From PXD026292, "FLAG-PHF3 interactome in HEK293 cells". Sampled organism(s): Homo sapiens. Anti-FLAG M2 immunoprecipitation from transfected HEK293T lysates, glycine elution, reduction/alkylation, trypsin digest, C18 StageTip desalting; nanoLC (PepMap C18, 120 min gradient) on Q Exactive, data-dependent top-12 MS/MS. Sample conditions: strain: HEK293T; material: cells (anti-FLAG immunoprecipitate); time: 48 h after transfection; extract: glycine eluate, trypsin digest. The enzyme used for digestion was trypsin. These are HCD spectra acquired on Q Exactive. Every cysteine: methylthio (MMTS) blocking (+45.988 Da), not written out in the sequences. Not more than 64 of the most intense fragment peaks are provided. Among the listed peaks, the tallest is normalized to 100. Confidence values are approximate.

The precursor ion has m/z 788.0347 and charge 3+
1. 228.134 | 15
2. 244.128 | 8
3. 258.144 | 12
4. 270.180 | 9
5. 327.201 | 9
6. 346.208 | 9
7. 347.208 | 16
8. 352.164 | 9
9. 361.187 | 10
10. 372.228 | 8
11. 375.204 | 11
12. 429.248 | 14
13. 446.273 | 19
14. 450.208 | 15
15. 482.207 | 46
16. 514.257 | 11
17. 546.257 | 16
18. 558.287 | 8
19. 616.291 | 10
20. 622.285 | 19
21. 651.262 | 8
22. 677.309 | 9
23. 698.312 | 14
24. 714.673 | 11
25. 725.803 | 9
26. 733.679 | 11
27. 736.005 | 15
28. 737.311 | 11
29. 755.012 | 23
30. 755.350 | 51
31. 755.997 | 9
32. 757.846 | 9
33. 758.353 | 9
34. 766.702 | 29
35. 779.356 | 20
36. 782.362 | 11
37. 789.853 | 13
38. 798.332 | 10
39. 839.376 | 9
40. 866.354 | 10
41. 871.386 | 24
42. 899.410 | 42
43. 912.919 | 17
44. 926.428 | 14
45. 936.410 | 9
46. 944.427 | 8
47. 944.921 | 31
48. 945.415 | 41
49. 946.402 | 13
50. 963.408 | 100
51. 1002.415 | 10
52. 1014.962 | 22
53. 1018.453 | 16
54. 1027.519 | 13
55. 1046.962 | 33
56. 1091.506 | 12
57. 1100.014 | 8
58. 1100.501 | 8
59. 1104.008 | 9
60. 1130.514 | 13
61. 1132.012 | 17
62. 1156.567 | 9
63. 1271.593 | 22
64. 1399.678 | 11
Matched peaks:
228.134,GLG internal
244.128,KD internal
258.144,y2-NH3
270.180,b3
327.201,b4
346.208,y3
352.164,GFF internal
375.204,GLGF internal
429.248,y4-CH4SO
450.208,y8-CH4SO²⁺
482.207,y8²⁺
514.257,b9²⁺
546.257,y9²⁺
558.287,y5-CH4SO
622.285,y5
698.312,y17³⁺
725.803,y12²⁺
736.005,y18³⁺
737.311,y6
755.012,y19³⁺
755.350,y19³⁺+i
757.846,y13-CH4SO²⁺
758.353,y13-CH4SO²⁺+i
766.702,parent-CH4SO³⁺
782.362,parent-NH3³⁺
789.853,y13²⁺
866.354,y7
871.386,y14²⁺
899.410,y8-CH4SO
912.919,y15-CH4SO²⁺
926.428,b16-H2O²⁺
936.410,y15-NH3²⁺
944.921,y15²⁺
945.415,y15²⁺+i
963.408,y8
1014.962,y17-CH4SO²⁺
1018.453,y16²⁺
1027.519,b9
1046.962,y17²⁺
1091.506,y9
1100.014,y19-CH4SO²⁺
1132.012,y19²⁺
1156.567,b10
1271.593,b11
1399.678,b12
Suggested sequence: VGLGFFYKDEDKPEDEM[+15.9949]AQK
Certainty: firm, 99%
PTMs: oxidation on M17
Chemical formula: C105H156N24O36S
Calculated mass: 2361.0835 Da
Share of listed intensity explained: 80%
Backbone bonds with an ion: 16 of 19